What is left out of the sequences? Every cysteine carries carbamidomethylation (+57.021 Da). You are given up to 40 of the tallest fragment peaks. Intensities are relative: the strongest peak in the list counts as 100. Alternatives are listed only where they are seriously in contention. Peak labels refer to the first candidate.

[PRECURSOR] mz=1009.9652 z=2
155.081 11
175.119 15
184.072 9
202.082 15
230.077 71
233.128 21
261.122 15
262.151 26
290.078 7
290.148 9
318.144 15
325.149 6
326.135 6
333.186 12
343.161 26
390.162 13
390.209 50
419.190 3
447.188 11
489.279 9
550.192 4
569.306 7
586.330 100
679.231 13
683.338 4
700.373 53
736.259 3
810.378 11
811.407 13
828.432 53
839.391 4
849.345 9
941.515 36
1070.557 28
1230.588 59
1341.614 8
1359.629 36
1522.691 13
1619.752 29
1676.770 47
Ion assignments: 175.119 is y1 +R | 262.151 is y2 +S | 333.186 is y3 +A | 390.209 is y4 +G | 489.279 is y5 +V | 586.330 is y6 +P | 700.373 is y7 +N | 828.432 is y8 +Q | 941.515 is y9 +I | 1070.557 is y10 +E | 1230.588 is y11 +C | 1359.629 is y12 +E | 1522.691 is y13 +Y | 1619.752 is y14 +P | 810.378 is y14^2+ | 1676.770 is y15 +G | 230.077 is b2 +ND | 343.161 is b3 +I | 569.306 is y6-NH3 | 811.407 is y8-NH3 | 1341.614 is y12-H2O | 325.149 is b3-H2O | 326.135 is b3-NH3 | 202.082 is a2 | 155.081 is int. GP | 233.128 is int. PY-CO | 261.122 is int. PY | 290.078 is int. EC | 318.144 is int. GPY | 390.162 is int. PYE | 447.188 is int. GPYE | 550.192 is int. PYEC | 679.231 is int. PYECE
Likeliest peptide: NDIGPYECEIQNPVGASR
Conf.: secure
Also possible: -
Chemical formula: C84H131N25O31S | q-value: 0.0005 | Measured neutral mass: 2017.916 Da | Stretches of unproven order: N1-D2

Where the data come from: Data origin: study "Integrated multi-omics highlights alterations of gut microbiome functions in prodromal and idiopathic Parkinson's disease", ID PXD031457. Multi-omics study (metagenomics, metatranscriptomics, metabolomics and metaproteomics) of fecal microbiomes from people with Parkinson's disease, people with idiopathic REM sleep behaviour disorder (a prodrome of Parkinson's disease) and healthy controls. These runs are label-free metaproteomics of stool samples, aimed at functional differences of the gut microbiome between the groups. Recorded for this sample: organism: human gut metagenome; material: feces. Digestion protease: trypsin. The peptides were measured on Q Exactive HF.